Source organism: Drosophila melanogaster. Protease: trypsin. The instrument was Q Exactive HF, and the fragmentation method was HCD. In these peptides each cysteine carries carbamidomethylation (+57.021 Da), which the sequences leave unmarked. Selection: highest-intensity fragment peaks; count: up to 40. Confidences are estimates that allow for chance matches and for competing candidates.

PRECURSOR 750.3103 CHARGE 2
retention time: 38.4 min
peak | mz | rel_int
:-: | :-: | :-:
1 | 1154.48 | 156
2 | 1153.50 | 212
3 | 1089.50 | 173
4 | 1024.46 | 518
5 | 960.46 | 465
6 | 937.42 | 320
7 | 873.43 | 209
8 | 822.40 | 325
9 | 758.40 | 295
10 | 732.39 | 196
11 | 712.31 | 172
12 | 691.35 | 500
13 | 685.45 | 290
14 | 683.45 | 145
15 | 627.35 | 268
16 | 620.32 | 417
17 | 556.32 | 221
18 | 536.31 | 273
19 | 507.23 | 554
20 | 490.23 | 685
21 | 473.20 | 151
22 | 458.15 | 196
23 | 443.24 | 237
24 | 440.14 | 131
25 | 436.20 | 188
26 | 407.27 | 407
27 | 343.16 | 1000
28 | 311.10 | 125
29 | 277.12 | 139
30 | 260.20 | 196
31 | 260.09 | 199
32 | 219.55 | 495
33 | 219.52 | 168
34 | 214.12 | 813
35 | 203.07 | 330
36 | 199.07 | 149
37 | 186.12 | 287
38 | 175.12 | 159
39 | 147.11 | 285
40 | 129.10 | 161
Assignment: SDGSESDMALAM[Oxidation]NR
Confidence in the match: high
Chemical formula: C56H94N18O26S2 | Theoretical neutral mass: 1498.6028 Da | Error: +2.2 ppm | Cleavages seen: 11 of 13 | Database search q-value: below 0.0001 | Organism: Drosophila melanogaster
Fragment assignments:
y1+: 175.12
b2+: 203.07
b3+: 260.09
y3+: 436.20
y4-CH4SO+: 443.24
b5-H2O+: 458.15
y4+: 507.23
y5-CH4SO+: 556.32
y5+: 620.32
y6+: 691.35
y7-CH4SO+: 758.40
y7+: 822.40
y8-CH4SO+: 873.43
y8+: 937.42
y9-CH4SO+: 960.46
y9+: 1024.46
y10-CH4SO+: 1089.50
y10+: 1153.50